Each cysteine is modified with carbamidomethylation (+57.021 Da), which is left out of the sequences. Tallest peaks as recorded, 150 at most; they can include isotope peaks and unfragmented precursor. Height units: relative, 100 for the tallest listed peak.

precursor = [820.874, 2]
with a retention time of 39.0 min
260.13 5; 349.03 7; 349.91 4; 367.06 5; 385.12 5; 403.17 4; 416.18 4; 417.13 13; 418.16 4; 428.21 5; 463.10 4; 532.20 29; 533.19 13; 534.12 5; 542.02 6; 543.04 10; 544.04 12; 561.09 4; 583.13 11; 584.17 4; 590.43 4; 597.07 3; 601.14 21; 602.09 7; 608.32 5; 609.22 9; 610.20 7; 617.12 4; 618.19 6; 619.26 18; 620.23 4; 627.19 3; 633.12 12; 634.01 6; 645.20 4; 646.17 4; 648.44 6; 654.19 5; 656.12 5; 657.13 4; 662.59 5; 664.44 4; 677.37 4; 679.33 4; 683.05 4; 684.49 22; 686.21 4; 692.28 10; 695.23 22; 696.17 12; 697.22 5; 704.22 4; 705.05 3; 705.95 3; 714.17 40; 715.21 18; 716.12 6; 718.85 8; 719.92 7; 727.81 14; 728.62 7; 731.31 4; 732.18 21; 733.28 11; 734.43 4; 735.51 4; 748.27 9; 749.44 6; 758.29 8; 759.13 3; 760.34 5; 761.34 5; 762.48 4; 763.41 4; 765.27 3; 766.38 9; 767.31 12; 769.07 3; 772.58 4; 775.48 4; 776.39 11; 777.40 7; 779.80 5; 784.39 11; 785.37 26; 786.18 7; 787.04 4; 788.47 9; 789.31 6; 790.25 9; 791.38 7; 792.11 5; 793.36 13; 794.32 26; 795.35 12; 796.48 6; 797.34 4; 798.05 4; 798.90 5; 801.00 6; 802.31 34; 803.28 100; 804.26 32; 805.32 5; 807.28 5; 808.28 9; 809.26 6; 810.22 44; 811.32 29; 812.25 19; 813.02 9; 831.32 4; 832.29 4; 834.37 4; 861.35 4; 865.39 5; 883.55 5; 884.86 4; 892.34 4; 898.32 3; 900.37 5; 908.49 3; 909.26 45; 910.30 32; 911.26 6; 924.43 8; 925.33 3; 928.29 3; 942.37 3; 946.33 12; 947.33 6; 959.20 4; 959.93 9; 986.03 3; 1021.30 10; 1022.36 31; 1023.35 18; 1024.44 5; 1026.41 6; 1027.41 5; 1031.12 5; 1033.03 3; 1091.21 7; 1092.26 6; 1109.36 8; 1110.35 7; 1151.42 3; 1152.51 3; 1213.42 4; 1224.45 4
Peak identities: 260.13 -> a3; 385.12 -> b4-18; 403.17 -> b4; 417.13 -> y3; 418.16 -> y3+i; 532.20 -> y4; 533.19 -> y4+i; 601.14 -> b6-18; 602.09 -> b6-18+i; 619.26 -> b6; 620.23 -> b6+i; 695.23 -> y5; 696.17 -> y5+i; 714.17 -> b7-18; 715.21 -> b7-18+i; 727.81 -> y12(2+); 732.18 -> b7; 733.28 -> b7+i; 803.28 -> a8; 810.22 -> y6; 811.32 -> y6+i; 831.32 -> b8; 909.26 -> y7; 910.30 -> y7+i; 928.29 -> b9-18; 946.33 -> b9; 947.33 -> b9+i; 1022.36 -> y8; 1023.35 -> y8+i; 1109.36 -> b10; 1151.42 -> y9; 1224.45 -> b11
Likeliest peptide: SVTDSEIVDYDNQR (0.99)
Elemental formula: C67H105N19O29; Measured neutral mass: 1639.733 Da; Order not fixed by the main ion series: S1-V2, T3-D4, N12-R14

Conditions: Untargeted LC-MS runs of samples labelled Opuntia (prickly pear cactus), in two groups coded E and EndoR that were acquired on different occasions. The enzyme used for digestion was trypsin. Note that fragmentation was by CID. Fragment masses are of low resolution, good to about 0.5 m/z.